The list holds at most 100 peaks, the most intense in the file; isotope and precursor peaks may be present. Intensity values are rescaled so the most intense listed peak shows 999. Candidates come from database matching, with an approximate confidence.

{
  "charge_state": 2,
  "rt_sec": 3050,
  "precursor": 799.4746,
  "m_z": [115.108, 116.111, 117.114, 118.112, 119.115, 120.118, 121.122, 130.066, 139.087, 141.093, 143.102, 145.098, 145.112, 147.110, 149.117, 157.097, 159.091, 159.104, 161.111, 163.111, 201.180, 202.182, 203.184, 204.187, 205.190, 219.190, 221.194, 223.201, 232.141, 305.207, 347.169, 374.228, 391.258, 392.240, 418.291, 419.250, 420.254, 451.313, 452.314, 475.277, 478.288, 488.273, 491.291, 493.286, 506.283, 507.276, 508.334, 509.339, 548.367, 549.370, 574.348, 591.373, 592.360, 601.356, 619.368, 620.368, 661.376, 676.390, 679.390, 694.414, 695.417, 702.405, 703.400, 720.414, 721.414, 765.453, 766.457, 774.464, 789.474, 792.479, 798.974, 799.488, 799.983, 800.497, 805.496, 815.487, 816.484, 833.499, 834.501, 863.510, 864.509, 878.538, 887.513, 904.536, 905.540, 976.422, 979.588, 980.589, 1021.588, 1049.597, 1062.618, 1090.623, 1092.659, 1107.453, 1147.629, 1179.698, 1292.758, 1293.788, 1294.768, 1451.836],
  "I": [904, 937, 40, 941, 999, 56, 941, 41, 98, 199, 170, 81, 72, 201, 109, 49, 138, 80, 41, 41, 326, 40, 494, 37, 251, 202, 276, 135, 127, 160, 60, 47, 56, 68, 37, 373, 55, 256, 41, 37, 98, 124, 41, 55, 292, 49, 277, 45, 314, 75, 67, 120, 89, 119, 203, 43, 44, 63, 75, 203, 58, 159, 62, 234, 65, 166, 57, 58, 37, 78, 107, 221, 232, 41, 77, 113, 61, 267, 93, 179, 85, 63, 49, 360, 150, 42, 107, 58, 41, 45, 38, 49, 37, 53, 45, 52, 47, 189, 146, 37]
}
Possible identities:
1) (+304.21)-NSITLAWGK(+304.21) (prob. 90%)
Modified residues: an iTRAQ 8-plex tag on the N-terminus and an iTRAQ 8-plex tag on K9
Chemical formula: C59[13C]14H120N18[15N]2O19
Calculated mass: 1596.9449 Da
Neutral mass: 1596.935 Da
Matched peaks:
115.108  tag reporter
116.111  tag reporter
117.114  tag reporter
118.112  tag reporter
119.115  tag reporter
120.118  tag reporter
121.122  tag reporter
159.091  immonium W
391.258  a(1)
419.250  b(1)
420.254  b(1) isotope
451.313  y(1)
452.314  y(1) isotope
478.288  a(2)
488.273  b(2)-H2O
506.283  b(2)
508.334  y(2)
509.339  y(2) isotope
591.373  a(3)
601.356  b(3)-H2O
619.368  b(3)
620.368  b(3) isotope
694.414  y(3)
695.417  y(3) isotope
702.405  b(4)-H2O
703.400  b(4)-NH3
720.414  b(4)
721.414  b(4) isotope
765.453  y(4)
766.457  y(4) isotope
815.487  b(5)-H2O
816.484  b(5)-H2O isotope
833.499  b(5)
834.501  b(5) isotope
878.538  y(5)
887.513  b(6)-NH3
904.536  b(6)
905.540  b(6) isotope
979.588  y(6)
980.589  y(6) isotope
1062.618  a(7)
1090.623  b(7)
1092.659  y(7)
1147.629  b(8)
1179.698  y(8)

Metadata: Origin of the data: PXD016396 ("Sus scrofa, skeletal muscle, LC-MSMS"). The origin of the sample is Sus scrofa domesticus. Recorded for this sample: run type: fraction series; strain: Duroc x Landrace x Large White crossbred; material: longissimus dorsi skeletal muscle; multiplexed diets: control (1.31% lysine), lysine deficiency (0.83% lysine), lysine rescue, pooled reference; fraction: 8. Proteins were digested with trypsin. Fragmentation was carried out by HCD, with Orbitrap Fusion as the instrument.